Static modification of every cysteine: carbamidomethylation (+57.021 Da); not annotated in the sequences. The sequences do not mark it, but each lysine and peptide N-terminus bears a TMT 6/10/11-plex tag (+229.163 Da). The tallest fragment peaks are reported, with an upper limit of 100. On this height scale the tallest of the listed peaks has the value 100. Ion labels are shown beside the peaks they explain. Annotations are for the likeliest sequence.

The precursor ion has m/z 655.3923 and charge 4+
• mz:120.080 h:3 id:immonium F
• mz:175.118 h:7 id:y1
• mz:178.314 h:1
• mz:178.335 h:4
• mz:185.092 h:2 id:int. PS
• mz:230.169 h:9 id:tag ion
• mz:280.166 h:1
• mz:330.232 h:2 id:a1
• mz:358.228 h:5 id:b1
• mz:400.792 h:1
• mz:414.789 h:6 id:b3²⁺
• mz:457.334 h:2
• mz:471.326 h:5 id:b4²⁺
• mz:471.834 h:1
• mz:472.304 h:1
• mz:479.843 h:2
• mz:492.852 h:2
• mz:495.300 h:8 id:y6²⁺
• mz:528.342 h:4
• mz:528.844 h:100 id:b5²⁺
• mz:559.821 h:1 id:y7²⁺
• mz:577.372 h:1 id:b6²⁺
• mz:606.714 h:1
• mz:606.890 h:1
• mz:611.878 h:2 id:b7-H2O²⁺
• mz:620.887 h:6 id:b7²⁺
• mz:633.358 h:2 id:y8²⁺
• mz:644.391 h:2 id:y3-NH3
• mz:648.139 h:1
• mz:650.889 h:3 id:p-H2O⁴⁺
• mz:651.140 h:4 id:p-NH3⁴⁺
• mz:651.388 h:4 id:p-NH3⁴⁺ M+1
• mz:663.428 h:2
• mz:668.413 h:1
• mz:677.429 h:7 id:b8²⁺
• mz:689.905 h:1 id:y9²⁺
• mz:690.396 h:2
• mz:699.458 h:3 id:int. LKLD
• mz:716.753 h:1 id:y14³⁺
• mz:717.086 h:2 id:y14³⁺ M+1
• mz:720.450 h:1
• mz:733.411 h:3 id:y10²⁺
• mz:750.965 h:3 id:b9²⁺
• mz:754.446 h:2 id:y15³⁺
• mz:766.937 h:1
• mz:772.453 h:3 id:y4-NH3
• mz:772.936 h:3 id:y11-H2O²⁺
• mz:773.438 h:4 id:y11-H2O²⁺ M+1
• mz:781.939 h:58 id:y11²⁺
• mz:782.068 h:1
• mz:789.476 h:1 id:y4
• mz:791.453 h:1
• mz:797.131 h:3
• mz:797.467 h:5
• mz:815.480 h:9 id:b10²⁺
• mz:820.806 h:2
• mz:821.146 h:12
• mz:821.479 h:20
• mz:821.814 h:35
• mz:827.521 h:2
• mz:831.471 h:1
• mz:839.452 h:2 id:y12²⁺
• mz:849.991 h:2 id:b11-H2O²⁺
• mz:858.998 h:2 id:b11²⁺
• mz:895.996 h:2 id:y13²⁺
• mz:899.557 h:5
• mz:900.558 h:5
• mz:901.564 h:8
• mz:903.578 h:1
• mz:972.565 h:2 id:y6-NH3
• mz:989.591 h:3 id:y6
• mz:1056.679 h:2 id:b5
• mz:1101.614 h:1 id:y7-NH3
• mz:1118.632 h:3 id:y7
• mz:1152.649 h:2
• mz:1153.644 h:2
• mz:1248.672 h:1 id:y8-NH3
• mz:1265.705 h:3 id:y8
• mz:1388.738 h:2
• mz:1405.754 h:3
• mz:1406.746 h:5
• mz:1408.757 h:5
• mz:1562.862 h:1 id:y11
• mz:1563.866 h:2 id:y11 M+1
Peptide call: QLKLDPSIFESLQKER 99%
PTMs: only the fixed ones
Formula: C110[13C]12H203N26[15N]3O33
Precursor error: -0.4 ppm
Backbone bonds with an ion: 13 of 15
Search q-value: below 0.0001
Source protein: RuvB-like 1 (RUVBL1, Q9Y265)
Residues: 169-184
Protein's organism: Homo sapiens
Measured neutral mass: 2617.540 Da

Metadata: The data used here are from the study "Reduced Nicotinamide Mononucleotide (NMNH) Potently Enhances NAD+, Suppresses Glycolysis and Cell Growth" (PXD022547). This sample is of Homo sapiens origin. Sample details: material: cultured cells. Enzyme: trypsin. Instrument = Orbitrap Fusion Lumos; fragmentation = HCD.